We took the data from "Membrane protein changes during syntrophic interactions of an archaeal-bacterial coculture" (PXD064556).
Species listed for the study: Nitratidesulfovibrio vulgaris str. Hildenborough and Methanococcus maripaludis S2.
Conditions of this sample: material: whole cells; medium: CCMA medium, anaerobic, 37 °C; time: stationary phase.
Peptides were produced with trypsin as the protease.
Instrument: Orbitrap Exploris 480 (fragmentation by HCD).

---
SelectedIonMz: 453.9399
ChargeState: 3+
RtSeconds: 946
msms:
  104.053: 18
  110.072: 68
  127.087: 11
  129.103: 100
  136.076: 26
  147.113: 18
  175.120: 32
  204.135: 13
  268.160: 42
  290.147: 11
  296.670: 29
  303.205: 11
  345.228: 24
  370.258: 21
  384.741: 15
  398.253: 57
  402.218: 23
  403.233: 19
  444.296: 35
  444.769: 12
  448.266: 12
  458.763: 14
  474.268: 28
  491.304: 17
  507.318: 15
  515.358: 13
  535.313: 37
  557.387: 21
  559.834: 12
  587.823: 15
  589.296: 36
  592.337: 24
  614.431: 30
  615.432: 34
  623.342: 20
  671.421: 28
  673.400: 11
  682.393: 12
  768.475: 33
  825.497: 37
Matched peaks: 110.07 -> imm H | 175.12 -> y1 | 268.16 -> b5 2+ | 296.67 -> b6 2+ | 345.23 -> y3 | 370.26 -> a4 | 384.74 -> y7 2+ | 398.25 -> b4 | 402.22 -> b8 2+ | 444.30 -> y4 | 448.27 -> precursor-NH3 3+ | 458.76 -> b9 2+ | 507.32 -> a5 | 535.31 -> b5 | 557.39 -> y5 | 592.34 -> b6 | 671.42 -> y6 | 768.48 -> y7 | 825.50 -> y8
Candidates:
#1 RAAVHGPNLVGLR | 0.99
Molecular formula: C59H102N22O15
Calculated monoisotopic mass: 1358.7895 Da
Error: +6.1 ppm
Share of listed intensity explained: 55%
Bond coverage: 8 of 12
Observed mass: 1358.798 Da
Cleavage: one end was not made by the enzyme